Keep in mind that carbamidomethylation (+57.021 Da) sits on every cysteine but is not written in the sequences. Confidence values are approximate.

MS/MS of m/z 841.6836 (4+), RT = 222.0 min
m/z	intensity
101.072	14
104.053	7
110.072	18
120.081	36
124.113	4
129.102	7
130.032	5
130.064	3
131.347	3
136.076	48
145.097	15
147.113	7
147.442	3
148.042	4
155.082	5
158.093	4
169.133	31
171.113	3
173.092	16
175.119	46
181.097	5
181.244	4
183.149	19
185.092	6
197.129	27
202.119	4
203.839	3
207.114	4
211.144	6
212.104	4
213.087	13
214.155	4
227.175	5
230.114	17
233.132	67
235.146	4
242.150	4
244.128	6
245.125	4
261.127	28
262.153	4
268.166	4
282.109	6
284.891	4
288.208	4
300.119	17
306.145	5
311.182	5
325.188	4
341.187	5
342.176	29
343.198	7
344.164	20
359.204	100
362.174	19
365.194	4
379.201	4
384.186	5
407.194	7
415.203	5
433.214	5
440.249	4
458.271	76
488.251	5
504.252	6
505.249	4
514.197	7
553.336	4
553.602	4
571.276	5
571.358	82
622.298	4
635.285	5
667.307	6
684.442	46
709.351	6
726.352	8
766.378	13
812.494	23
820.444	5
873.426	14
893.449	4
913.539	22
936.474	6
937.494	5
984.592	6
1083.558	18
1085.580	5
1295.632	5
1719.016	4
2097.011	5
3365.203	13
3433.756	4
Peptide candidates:
1. M[Oxidation]ITAAYVPLPTYHNLFPDSMTATQLLVPSR 99%
Chemical formula: C153H239N37O44S2
Precursor error: +0.3 ppm
Matched intensity: 80%
Bond coverage: 15 of 29
Peak annotations:
m/z 101.072: immonium Q
m/z 104.053: immonium M
m/z 110.072: immonium H
m/z 120.081: immonium F
m/z 136.076: immonium Y
m/z 145.097: internal-TA-CO
m/z 155.082: internal-TA-H2O
m/z 158.093: y1-NH3
m/z 173.092: internal-TA
m/z 175.119: y1
m/z 183.149: internal-PL-CO
m/z 185.092: internal-PS
m/z 197.129: b2-CH4SO
m/z 202.119: internal-TQ-CO
m/z 211.144: internal-PL
m/z 212.104: internal-TQ-H2O
m/z 213.087: internal-PD
m/z 214.155: internal-QL-CO
m/z 227.175: internal-LL
m/z 230.114: internal-TQ
m/z 233.132: a2
m/z 242.150: internal-QL
m/z 244.128: internal-TAA
m/z 245.125: y2-NH3
m/z 261.127: b2
m/z 262.153: y2
m/z 282.109: internal-PDS-H2O
m/z 300.119: internal-PDS
m/z 306.145: internal-AAY
m/z 325.188: internal-TQL-H2O
m/z 341.187: y3-H2O
m/z 342.176: y3-NH3
m/z 343.198: internal-TQL
m/z 344.164: b3-H2O
m/z 359.204: y3
m/z 362.174: b3
m/z 365.194: internal-HNL
m/z 407.194: internal-TAAY
m/z 415.203: b4-H2O
m/z 433.214: b4
m/z 440.249: b5-CH4SO
m/z 458.271: y4
m/z 504.252: b5
m/z 553.336: y5-H2O
m/z 571.358: y5
m/z 667.307: b6
m/z 684.442: y6
m/z 726.352: internal-PTYHNL
m/z 766.378: b7
m/z 812.494: y7
m/z 913.539: y8
m/z 936.474: y17-H2O^2
m/z 984.592: y9

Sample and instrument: Material from Homo sapiens was analysed. Recorded for this sample: strain: HUVEC (primary human umbilical vein endothelial cells); material: endothelial cells; treatment: interleukin 1-beta; extract: nuclear protein fraction; method: label-free DDA, Q Exactive. The peptides come from proteins digested with trypsin. Fragmentation by HCD.